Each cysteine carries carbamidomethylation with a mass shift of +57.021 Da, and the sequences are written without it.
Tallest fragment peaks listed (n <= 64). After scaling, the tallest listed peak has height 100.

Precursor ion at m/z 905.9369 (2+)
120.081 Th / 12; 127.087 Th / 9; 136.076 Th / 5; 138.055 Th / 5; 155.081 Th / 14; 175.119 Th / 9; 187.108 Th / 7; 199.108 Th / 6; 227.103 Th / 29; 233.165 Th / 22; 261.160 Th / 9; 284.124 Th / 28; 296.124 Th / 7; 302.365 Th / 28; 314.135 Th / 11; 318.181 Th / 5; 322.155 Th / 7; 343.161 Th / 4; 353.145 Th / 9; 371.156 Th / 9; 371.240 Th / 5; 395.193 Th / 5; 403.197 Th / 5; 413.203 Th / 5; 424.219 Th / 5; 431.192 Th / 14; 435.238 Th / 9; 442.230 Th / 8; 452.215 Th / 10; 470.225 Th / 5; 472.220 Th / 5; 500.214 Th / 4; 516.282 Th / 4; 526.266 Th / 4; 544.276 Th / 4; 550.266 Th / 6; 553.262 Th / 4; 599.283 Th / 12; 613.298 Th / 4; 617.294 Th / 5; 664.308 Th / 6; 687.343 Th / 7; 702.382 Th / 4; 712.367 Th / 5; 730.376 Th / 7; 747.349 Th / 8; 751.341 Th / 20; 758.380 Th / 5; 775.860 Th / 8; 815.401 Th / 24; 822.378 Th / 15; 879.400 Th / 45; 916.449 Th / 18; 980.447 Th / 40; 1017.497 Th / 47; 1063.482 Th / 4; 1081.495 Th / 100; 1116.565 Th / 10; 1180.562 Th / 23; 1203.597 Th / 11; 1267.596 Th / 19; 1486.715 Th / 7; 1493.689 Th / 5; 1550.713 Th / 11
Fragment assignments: imm(F) 120.081, internal-GP-CO 127.087, internal-GP 155.081, y1+ 175.119, internal-SV 187.108, internal-PE-CO 199.108, internal-PE 227.103, a2+ 233.165, b2+ 261.160, internal-GPE 284.124, internal-PES-H2O 296.124, internal-PES 314.135, b3+ 318.181, y2+ 322.155, internal-NDI 343.161, internal-GPES 371.156, y3-CH4SO+ 371.240, internal-PESV 413.203, internal-FGPE 431.192, y3+ 435.238, a5+ 516.282, b5-H2O+ 526.266, b5+ 544.276, y4+ 550.266, b6-H2O+ 613.298, y5+ 664.308, y6-CH4SO+ 687.343, a7+ 702.382, b7-H2O+ 712.367, b7+ 730.376, y14++ 747.349, y6+ 751.341, y7-CH4SO+ 758.380, y15++ 775.860, y8-CH4SO+ 815.401, y7+ 822.378, y8+ 879.400, y9-CH4SO+ 916.449, y9+ 980.447, y10-CH4SO+ 1017.497, y10-H2O+ 1063.482, y10+ 1081.495, y11-CH4SO+ 1116.565, y11+ 1180.562, y12-CH4SO+ 1203.597, y12+ 1267.596, y15-CH4SO+ 1486.715, y14+ 1493.689, y15+ 1550.713
Potential peptides:
1. IFGPESVTTGASNDIM(+15.99)R	0.99
Mods: oxidation on M16
Calculated mass: 1809.8567 Da
Mass error: +1.4 ppm
Bonds covered: 14 of 16
Protein: ATP-dependent zinc metalloprotease FtsH (ftsH, A0AAN5T7W4)
Protein positions: 483-499
Protein's organism: Legionella pneumophila
Observed mass: 1809.859 Da
Order not fixed by the main ion series: I1-F2, P4-E5

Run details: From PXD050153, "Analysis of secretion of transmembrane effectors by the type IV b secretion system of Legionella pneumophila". Organism(s): Legionella pneumophila. Proteins were cut into peptides with trypsin. For these measurements the instrument was Q Exactive and fragmentation was done by HCD.